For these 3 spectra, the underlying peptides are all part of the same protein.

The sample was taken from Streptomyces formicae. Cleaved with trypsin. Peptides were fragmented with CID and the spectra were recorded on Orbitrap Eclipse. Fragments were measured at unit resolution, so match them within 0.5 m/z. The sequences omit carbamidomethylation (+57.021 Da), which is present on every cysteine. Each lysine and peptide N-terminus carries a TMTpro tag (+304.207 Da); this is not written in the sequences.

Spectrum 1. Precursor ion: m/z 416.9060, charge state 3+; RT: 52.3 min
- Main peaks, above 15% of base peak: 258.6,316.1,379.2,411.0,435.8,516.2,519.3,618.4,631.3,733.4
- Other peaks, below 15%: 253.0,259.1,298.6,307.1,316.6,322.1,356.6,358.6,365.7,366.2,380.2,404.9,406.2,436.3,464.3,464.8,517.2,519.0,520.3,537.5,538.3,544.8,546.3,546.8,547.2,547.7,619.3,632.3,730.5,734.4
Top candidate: TLVDHGFR
Confidence in the match: almost certain
Fragment matches: {"precursor-H2O(3+)": 411.0, "b(2)": 519.3, "y(4)(2+)": 258.6, "y(3)": 379.2, "y(5)": 631.3, "b(4)": 733.4, "y(4)": 516.2, "y(5)(2+)": 316.1, "b(3)": 618.4, "b(5)(2+)": 435.8, "b(1)": 406.2, "b(2) iso1": 520.3, "y(5) iso1": 632.3, "y(6)(2+)": 365.7, "b(6)(2+)": 464.3, "y(3) iso1": 380.2, "b(4) iso1": 734.4, "y(2)": 322.1, "y(4) iso1": 517.2, "y(6)": 730.5, "b(3) iso1": 619.3}

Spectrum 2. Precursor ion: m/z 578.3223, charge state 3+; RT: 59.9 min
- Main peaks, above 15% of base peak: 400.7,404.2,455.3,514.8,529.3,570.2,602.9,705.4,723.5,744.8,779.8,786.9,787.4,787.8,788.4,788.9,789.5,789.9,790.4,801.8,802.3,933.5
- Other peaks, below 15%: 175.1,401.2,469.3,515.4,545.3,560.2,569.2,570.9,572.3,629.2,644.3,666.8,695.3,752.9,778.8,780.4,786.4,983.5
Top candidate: VGDEIDRDQLLR
Confidence in the match: almost certain
Fragment matches: {"b(11)(2+)": 779.8, "y(6)(2+)": 400.7, "b(8)(2+)": 602.9, "y(4)": 529.3, "y(8)(2+)": 514.8, "b(4)": 705.4, "b(10)(2+)": 723.5, "y(9)-H2O(2+)": 570.2, "b(6)": 933.5, "b(1)": 404.2, "y(3)": 401.2, "b(9)(2+)": 666.8, "y(1)": 175.1, "b(7)(2+)": 545.3, "precursor-H2O(3+)": 572.3, "y(5)": 644.3}

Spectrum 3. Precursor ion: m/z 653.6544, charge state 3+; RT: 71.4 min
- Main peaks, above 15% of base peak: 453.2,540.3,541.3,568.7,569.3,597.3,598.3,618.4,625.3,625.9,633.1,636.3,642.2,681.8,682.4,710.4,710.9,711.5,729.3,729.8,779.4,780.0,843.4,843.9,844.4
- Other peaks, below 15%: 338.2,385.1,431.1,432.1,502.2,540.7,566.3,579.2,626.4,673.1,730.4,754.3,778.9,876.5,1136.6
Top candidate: EEVDTEELLGSDYR
Confidence in the match: almost certain
Fragment matches: {"y(5)": 597.3, "b(8)(2+)": 625.3, "b(9)(2+)": 681.8, "y(6)": 710.4, "b(7)(2+)": 568.7, "y(5) iso1": 598.3, "y(4)": 540.3, "y(3)": 453.2, "b(7)": 1136.6, "y(5)-H2O": 579.2, "b(11)(2+) or y(13)-H2O(2+)": 754.3, "y(2)": 338.2, "b(9)-H2O(2+)": 673.1}

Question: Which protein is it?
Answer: UvrABC system protein B (uvrB, A0A291Q5Z6).

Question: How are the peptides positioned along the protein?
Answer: VGDEIDRDQLLR (172-183), TLVDHGFR (368-375), EEVDTEELLGSDYR (610-623).

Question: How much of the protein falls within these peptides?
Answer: 5% coverage, from 34 of 712 residues.